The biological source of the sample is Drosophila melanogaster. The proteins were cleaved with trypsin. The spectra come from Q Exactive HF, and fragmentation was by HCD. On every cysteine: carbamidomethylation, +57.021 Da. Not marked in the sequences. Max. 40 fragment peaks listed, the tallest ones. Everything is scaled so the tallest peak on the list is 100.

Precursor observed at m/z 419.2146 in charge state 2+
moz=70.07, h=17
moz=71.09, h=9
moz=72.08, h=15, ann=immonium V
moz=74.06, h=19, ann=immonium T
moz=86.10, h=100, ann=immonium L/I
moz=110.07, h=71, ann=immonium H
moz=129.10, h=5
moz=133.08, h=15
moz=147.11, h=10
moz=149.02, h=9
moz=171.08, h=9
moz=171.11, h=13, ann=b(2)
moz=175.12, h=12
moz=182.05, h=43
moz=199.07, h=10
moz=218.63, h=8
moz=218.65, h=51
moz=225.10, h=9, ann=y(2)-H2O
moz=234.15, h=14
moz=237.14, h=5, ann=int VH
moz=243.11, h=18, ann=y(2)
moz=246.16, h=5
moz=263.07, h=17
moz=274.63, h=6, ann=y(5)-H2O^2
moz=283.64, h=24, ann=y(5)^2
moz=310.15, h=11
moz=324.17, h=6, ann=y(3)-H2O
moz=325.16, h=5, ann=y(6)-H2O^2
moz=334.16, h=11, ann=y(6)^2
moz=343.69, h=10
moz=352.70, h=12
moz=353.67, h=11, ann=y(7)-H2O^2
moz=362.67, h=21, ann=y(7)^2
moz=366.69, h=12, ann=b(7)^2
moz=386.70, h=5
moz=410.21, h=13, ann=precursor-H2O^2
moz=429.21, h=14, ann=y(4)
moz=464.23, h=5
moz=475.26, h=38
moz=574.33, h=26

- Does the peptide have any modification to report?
  No reportable modification.

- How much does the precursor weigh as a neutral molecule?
  A neutral mass of 836.415 Da follows from (m/z − 1.00728) × 2.

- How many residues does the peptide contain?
  Number of residues: 8.

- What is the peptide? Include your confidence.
  IGTHSVHS
Confidence in the match: 99%

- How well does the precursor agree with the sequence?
  Compared with the calculated m/z (419.2143), the error amounts to +0.7 ppm.

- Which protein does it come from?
  Fondue, isoform B (fon, Q9VIX7), residues 570 to 577.

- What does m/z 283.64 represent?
  The ion y(5)^2 accounts for m/z 283.64: the last 5 residues (HSVHS), charge 2+.